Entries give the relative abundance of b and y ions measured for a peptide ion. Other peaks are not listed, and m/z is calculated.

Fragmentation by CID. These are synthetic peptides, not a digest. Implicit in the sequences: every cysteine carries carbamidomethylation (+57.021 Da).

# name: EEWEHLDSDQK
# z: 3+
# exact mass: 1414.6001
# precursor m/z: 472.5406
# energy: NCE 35
        m/e  norm. int.  annotation
     579.26         999       y9 2+
     486.23         369       y8 2+
     421.70         278       y7 2+
     477.23         144          y4
     571.23          65       b9 2+
     275.17          63          y2
     592.26          31          y5
     390.20          23          y3
     239.12          14       y4 2+
     412.68          12       b6 2+
     353.17          10       y6 2+
     705.34           8          y6
     635.25           8      b10 2+
     296.63           7       y5 2+
     259.09           7          b2
     147.11           3          y1
     643.79           3      y10 2+
     445.17           3          b3
     356.14           2       b5 2+
     574.21           1          b4
     842.40           1          y7
     971.44           1          y8
     711.27           1          b5
     939.38           1          b7
     513.71           1       b8 2+
     824.36           1          b6
$$$$

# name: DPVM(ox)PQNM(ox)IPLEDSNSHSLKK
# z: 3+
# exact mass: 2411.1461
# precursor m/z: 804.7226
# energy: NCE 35
        m/e  norm. int.  annotation
     459.19         999          b4
     969.42         631      b17 2+
     734.39         540      y13 2+
     677.85         511      y12 2+
    1100.54         397      y19 2+
     312.16         333          b3
    1354.70         305         y12
    1058.46         246          b9
    1133.53         200      b20 2+
    1069.48         186      b19 2+
     450.75         182       y8 2+
    1015.52         169          y9
     900.49         149          y8
     699.41         132          y6
     928.96         122      y16 2+
     864.93         116      y15 2+
     475.32          96          y4
     508.26          96       y9 2+
    1144.56          77         y10
     684.30          68          b6
     813.46          66          y7
     556.24          64          b5
     572.78          60      y10 2+
     612.38          58          y5
     798.35          46          b7
     629.33          43      y11 2+
     388.29          39          y3
    1155.52          35         b10
    1268.60          33         b11
    1512.67          32         b13
     350.21          30       y6 2+
     407.23          28       y7 2+
     275.21          27          y2
    1257.64          20         y11
    1397.64          19         b12
    1467.78           7         y13
    1614.82           5         y14
     238.17           3       y4 2+
    1728.86           2         y15
$$$$

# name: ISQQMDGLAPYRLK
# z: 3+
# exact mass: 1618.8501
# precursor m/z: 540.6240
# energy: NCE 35
        m/e  norm. int.  annotation
     753.89         999      y13 2+
     710.37         771      y12 2+
     646.34         361      y11 2+
     582.32         203      y10 2+
     459.28         126       y8 2+
     676.41         123          y5
     338.71          99       y5 2+
     516.80          98       y9 2+
     201.12          87          b2
     374.23          63       y6 2+
     747.45          60          y6
     760.33          56          b7
     703.31          43          b6
     457.24          41          b4
     737.38          34      b13 2+
     873.41          34          b8
     680.84          22      b12 2+
     917.56          20          y8
     588.28          18          b5
     579.36          14          y4
     944.45          12          b9
     329.18          11          b3
     416.30           9          y3
     430.77           6       y7 2+
     260.20           5          y2
     290.18           2       y4 2+
    1032.58           1          y9
     860.54           1          y7
    1360.67           1         b12
$$$$

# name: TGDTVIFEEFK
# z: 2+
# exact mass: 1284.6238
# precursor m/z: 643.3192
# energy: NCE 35
        m/e  norm. int.  annotation
     812.42         999          y6
     699.33         500          y5
     474.22         260          b5
     456.25         252       y7 2+
     911.49         222          y7
     587.30         167          b6
     552.27         150          y4
    1012.53         124          y8
     274.10          88          b3
     375.15          79          b4
    1127.56          68          y9
     294.18          55          y2
     423.22          52          y3
     992.46          51          b9
     734.37          51          b7
     863.41          40          b8
    1139.53          31         b10
    1184.58          12         y10
     506.77           7       y8 2+
     564.28           6       y9 2+
     592.80           4      y10 2+
$$$$

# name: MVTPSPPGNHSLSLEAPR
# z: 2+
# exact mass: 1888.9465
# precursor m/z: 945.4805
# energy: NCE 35
        m/e  norm. int.  annotation
     687.86         999      y13 2+
     779.90         686      y15 2+
    1374.71          83         y13
     731.38          83      y14 2+
     872.48          65          y8
     672.37          60          y6
     343.21          49          y3
    1277.66          48         y12
    1009.54          45          y9
     881.42          36          b9
     785.45          32          y7
     585.34          28          y5
     472.25          26          y4
    1558.80          25         y15
    1218.59          24         b12
    1018.48          23         b10
    1123.59          23         y10
     613.30          20          b6
    1547.75          20         b15
     332.16          19          b3
    1105.51          18         b11
    1180.61          16         y11
    1461.74          14         y14
     516.25          13          b5
     774.38          12      b15 2+
    1305.63          12         b13
     710.35          10          b7
    1618.79           9         b16
     590.81           8      y11 2+
    1418.71           7         b14
     858.42           7      b17 2+
     767.38           6          b8
     272.17           5          y2
     653.32           5      b13 2+
     505.27           3       y9 2+
     429.22           3          b4
     562.30           3      y10 2+
     553.26           2      b11 2+
     509.74           2      b10 2+
    1659.84           1         y16
    1715.84           1         b17
$$$$

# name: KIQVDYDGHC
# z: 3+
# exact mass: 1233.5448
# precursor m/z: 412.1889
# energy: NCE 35
        m/e  norm. int.  annotation
     373.13         999          y3
     488.16         835          y4
     370.24         823          b3
     326.11         785       y5 2+
     584.34         778          b5
     292.67         599       b5 2+
     651.22         569          y5
     374.21         431       b6 2+
     431.72         361       b7 2+
     433.16         323       y7 2+
     469.31         312          b4
     383.63         288       y6 2+
     528.76         208       b9 2+
     244.58         137       y4 2+
     179.05         119          y1
     242.19         105          b2
     747.40          81          b6
     497.19          80       y8 2+
     235.16          62       b4 2+
     766.25          56          y6
     316.11          35          y2
     185.63          30       b3 2+
     460.23          21       b8 2+
     187.07          17       y3 2+
     158.56           2       y2 2+
     862.43           1          b7
     865.31           1          y7
$$$$

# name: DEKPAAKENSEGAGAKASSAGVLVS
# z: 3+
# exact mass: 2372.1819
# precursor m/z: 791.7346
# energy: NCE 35
        m/e  norm. int.  annotation
    1085.04         999      b23 2+
    1028.50         818      b22 2+
     719.39         131          y8
    1001.02         116      y22 2+
     950.46          76      b20 2+
     871.42          61      b18 2+
     728.34          61      b15 2+
     978.97          55      b21 2+
     827.91          52      b17 2+
     914.94          52      b19 2+
     600.28          31      b11 2+
     692.82          24      b14 2+
     632.36          18          y7
     752.88          16      y17 2+
     612.30          16          b6
     740.39          14          b7
    1046.58          14         y12
     918.53          14         y10
     587.82          13      y14 2+
     628.79          13      b12 2+
     318.20          13          y3
    1134.58          11      b24 2+
     373.17          11          b3
     652.35          10      y15 2+
     541.26           8          b5
     492.24           8       b9 2+
     989.56           8         y11
     869.44           7          b8
     535.76           7      b10 2+
     983.48           7          b9
     952.49           7      y21 2+
     545.33           7          y6
    1174.64           7         y14
     695.86           6      y16 2+
     881.45           6      y19 2+
    1065.06           5      y23 2+
    1199.55           5         b11
     435.22           4       b8 2+
     470.22           4          b4
     474.29           4          y5
    1117.62           4         y13
     523.80           4      y12 2+
     245.08           3          b2
    1327.61           3         b13
    1455.67           3         b15
     417.27           2          y4
     792.39           2      b16 2+
     495.28           2      y11 2+
     817.41           2      y18 2+
    1129.58           2      y24 2+
     271.13           1       b5 2+
     559.31           1      y13 2+
    1256.58           1         b12
    1303.69           1         y15
    1384.63           1         b14
    1390.72           1         y16
     790.43           1          y9
    1741.84           1         b18
    1583.77           1         b16
$$$$

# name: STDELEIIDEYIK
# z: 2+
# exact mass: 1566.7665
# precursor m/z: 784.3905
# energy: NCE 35
        m/e  norm. int.  annotation
    1022.54         999          y8
     667.33         908          y5
     893.50         793          y7
     552.30         418          y4
     901.45         418          b8
     675.28         325          b6
    1135.62         243          y9
    1421.67         210         b12
     546.24         208          b5
     423.26         195          y3
    1016.48         119          b9
    1145.52         118         b10
    1308.58         117         b11
    1379.69         106         y11
     433.16          92          b4
    1264.67          52         y10
     260.20          48          y2
     788.37          40          b7
     690.35          36      y11 2+
     304.11          36          b3
     740.87          21      y12 2+
     632.84           8      y10 2+
     780.41           4          y6
     568.32           3       y9 2+
     447.25           2       y7 2+
$$$$

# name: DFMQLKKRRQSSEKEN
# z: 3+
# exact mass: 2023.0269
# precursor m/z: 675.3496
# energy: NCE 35
        m/e  norm. int.  annotation
     631.33         999      y10 2+
     881.97         587      b14 2+
     946.49         288      b15 2+
     817.93         121      b13 2+
     815.95          92      y13 2+
     751.92          39      y12 2+
     263.10          34          b2
     666.37          30      b10 2+
     695.38          23      y11 2+
     602.34          23       b9 2+
     635.29          22          b5
     891.48          22          b7
     753.40          21      b12 2+
     390.20          12          y3
     394.14          11          b3
     606.27           9          y5
     260.12           9       y4 2+
     489.24           9       y8 2+
     709.89           9      b11 2+
     524.29           8       b8 2+
     262.10           8          y2
     522.20           8          b4
     693.30           6          y6
     519.24           6          y4
    1047.58           5          b8
     411.19           5       y7 2+
     821.36           5          y7
     955.01           5      y15 2+
     977.46           3          y8
     763.38           3          b6
     347.16           2       y6 2+
    1203.68           1          b9
     446.24           1       b7 2+
     382.19           1       b6 2+
    1133.57           1          y9
    1634.84           1         b13
$$$$

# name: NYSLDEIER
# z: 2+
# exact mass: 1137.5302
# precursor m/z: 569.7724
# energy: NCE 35
        m/e  norm. int.  annotation
     861.43         999          y7
     278.11         290          b2
     661.32         240          y5
     774.40         231          y6
     512.75          91       y8 2+
     546.29          67          y4
     365.15          56          b3
     304.16          50          y2
     417.25          48          y3
     593.26          27          b5
     964.43          23          b8
     835.38          22          b7
     175.12          17          y1
     478.23          17          b4
     722.30          15          b6
     431.22           6       y7 2+
    1024.49           4          y8
     331.16           2       y5 2+
     387.70           2       y6 2+
$$$$

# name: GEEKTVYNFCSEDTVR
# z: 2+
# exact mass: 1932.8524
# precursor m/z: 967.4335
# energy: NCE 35
        m/e  norm. int.  annotation
    1290.54         999         y10
     874.40         602      y14 2+
    1127.48         511          y9
    1490.66         376         y12
     866.37         374          y7
    1013.44         337          y8
    1389.61         322         y11
     706.34         195          y6
     644.33         193          b6
     807.39         171          b7
     375.24         139          y3
     809.88         136      y13 2+
    1559.63         108         b13
     545.26         101          b5
     490.26          86          y4
    1068.50          73          b9
     921.43          69          b8
     444.21          64          b4
     619.30          49          y5
    1228.53          45         b10
    1444.60          39         b12
    1759.75          38         b15
     316.11          23          b3
    1660.68          16         b14
    1315.56          13         b11
     780.32          11      b13 2+
     830.84           9      b14 2+
    1618.75           9         y13
     564.24           7       y9 2+
     507.22           5       y8 2+
     461.22           4       b8 2+
     658.28           4      b11 2+
     880.38           4      b15 2+
     274.19           3          y2
     695.31           2      y11 2+
    1747.80           1         y14
$$$$